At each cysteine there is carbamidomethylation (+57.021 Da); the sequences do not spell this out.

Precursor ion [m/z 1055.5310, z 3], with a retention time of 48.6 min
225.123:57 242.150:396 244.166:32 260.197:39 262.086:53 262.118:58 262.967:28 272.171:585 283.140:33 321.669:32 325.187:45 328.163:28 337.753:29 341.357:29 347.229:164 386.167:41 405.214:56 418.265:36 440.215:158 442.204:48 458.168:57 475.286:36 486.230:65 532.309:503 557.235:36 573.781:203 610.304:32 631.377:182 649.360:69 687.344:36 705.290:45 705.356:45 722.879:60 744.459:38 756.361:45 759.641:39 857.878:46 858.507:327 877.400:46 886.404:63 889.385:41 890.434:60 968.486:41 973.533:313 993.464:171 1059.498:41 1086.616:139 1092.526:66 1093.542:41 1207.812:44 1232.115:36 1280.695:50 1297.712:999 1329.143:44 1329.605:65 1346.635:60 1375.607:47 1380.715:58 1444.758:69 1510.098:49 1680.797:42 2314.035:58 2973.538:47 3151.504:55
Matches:
1. IQYGGSVNAANAAELFNM[Oxidation]PNIDGGLVGGASLK (prob. 99%)
Modified residues: oxidation on M18; Explained intensity: 64%; From protein: Triosephosphate isomerase (tpiA, A3DBQ1); Precursor neutral mass: 3163.571 Da
Peak identities: [(225.123, "b2-NH3"), (242.150, "b2"), (260.197, "y2"), (262.086, "internal NM[Oxidation]"), (262.118, "internal FN"), (325.187, "internal PNI"), (328.163, "internal AANA"), (347.229, "y3"), (386.167, "internal NAAE"), (405.214, "b3"), (418.265, "y4"), (440.215, "internal PNID"), (475.286, "y5"), (532.309, "y6"), (631.377, "y7"), (649.360, "y14^2+"), (687.344, "b7-H2O"), (705.356, "b7"), (722.879, "y15^2+"), (744.459, "y8"), (858.507, "y10"), (890.434, "b9"), (973.533, "y11"), (1086.616, "y12"), (1093.542, "y22-H2O^2+"), (1280.695, "y14-NH3"), (1297.712, "y14"), (1329.605, "b14-NH3"), (1346.635, "b14"), (1444.758, "y15")]

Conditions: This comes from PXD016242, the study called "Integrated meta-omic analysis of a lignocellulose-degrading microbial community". Experimental condition: organism: SEM1b microbial consortium (Ruminiclostridium thermocellum, Coprothermobacter proteolyticus, Methanothermobacter thermautotrophicus and others); material: cells from culture; medium: spruce cellulose medium; time: 13 h. Cleavage enzyme: trypsin. Fragmentation was carried out by HCD, with Q Exactive as the instrument.